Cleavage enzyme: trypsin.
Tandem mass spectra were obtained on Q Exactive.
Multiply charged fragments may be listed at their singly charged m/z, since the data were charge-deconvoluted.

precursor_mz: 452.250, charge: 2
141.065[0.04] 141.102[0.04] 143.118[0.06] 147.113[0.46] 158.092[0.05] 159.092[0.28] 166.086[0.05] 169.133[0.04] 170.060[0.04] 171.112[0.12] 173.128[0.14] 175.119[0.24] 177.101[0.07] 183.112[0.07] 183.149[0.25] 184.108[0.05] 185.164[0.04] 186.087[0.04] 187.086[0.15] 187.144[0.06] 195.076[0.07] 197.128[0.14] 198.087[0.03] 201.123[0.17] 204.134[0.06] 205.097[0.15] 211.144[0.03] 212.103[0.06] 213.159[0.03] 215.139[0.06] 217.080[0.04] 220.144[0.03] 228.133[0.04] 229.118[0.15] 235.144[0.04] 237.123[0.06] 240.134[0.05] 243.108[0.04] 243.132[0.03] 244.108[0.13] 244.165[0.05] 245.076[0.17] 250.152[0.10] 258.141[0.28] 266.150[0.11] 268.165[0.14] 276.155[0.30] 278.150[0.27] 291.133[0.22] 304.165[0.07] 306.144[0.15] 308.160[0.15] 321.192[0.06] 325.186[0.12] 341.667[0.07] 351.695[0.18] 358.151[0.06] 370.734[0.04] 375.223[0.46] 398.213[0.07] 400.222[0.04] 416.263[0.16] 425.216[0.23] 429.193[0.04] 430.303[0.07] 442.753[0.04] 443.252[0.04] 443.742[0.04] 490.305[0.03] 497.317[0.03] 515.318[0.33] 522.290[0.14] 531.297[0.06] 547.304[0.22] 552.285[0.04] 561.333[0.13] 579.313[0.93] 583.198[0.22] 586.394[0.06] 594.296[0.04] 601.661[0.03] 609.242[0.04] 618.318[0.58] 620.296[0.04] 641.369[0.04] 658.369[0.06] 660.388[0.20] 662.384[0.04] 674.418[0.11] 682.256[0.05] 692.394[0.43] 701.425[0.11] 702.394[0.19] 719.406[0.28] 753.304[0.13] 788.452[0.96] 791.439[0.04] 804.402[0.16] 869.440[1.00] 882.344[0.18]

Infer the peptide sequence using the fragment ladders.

Given a precursor m/z of 452.250 and a charge of 2+, the neutral mass equals 902.485 Da.

The y series is read from the C-terminus and starts from water plus a proton (19.018):
y1 147.113: +128.095 = K
y2 276.155: +129.042 = E
y3 375.223: +99.068 = V
y4 522.290: +147.067 = F
y5 579.313: +57.023 = G
y6 692.394: +113.081 = L/I
Spacing between the final y ion and MH+: 211.10 = perhaps N + P (order unknown)

b ions, from the N-terminus, starting at a proton (1.007):
b2 212.103: +211.096 = perhaps N + P (order unknown)
b3 325.186: +113.083 = L/I

From these steps alone: <gap 211.096>LGFVEK. L = Leu or Ile.

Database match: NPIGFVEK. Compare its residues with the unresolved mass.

The gap of 211.096 is NP, calculated 211.096.
Calculated mass 902.486 Da; observed 902.485 Da.

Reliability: 0.99
What each peak is: 579.313 is y5, 147.113 is y1, 375.223 is y3, 692.394 is y6, 276.155 is y2, 258.141 is y2-H2O, 308.160 is b3-NH3, 268.165 is internal PIG, 522.290 is y4, 325.186 is b3, 304.165 is internal GFV, 195.076 is b2-NH3, 212.103 is b2, 184.108 is a2